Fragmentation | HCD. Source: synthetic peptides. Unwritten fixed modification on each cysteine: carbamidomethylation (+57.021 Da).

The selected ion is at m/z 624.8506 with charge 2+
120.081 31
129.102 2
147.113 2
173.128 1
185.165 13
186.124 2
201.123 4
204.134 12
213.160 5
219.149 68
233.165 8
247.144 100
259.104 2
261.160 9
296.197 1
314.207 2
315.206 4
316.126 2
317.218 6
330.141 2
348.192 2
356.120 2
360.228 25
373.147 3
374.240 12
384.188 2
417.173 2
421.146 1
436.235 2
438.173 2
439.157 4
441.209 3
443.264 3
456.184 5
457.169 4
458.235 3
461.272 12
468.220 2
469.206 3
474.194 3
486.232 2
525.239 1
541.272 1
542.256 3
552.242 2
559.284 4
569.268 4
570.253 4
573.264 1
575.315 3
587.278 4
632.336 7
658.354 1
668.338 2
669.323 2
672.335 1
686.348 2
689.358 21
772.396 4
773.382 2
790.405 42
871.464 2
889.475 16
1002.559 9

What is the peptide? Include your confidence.
- VFLVTGGNSGIGK (prob. 0.99)

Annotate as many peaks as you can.
120.08 F immonium, 129.10 y_1-H2O, 147.11 y_1, 173.13 internal VT-CO, 185.17 internal LV-CO, 186.12 y_2-H2O, 201.12 internal VT, 204.13 y_2, 213.16 internal LV, 219.15 a_2, 233.17 internal FL-CO, 247.14 b_2, 259.10 internal GNS, 261.16 internal FL, 296.20 internal LVT-H2O, 314.21 internal LVT, 316.13 internal GGNS, 317.22 y_3, 330.14 internal TGGN, 360.23 b_3, 374.24 y_4, 436.24 y_10-H2O++, 443.26 y_5-H2O, 461.27 y_5, 575.32 y_6, 632.34 y_7, 672.34 y_8-NH3, 689.36 y_8, 772.40 y_9-H2O, 773.38 y_9-NH3, 790.41 y_9, 871.46 y_10-H2O, 889.48 y_10, 1002.56 y_11

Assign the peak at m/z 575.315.
You are looking at y_6 at m/z 575.315, which corresponds to the last 6 residues (NSGIGK), charge 1+.

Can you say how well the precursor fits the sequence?
The theoretical m/z is 624.8510, which gives an error of -0.6 ppm.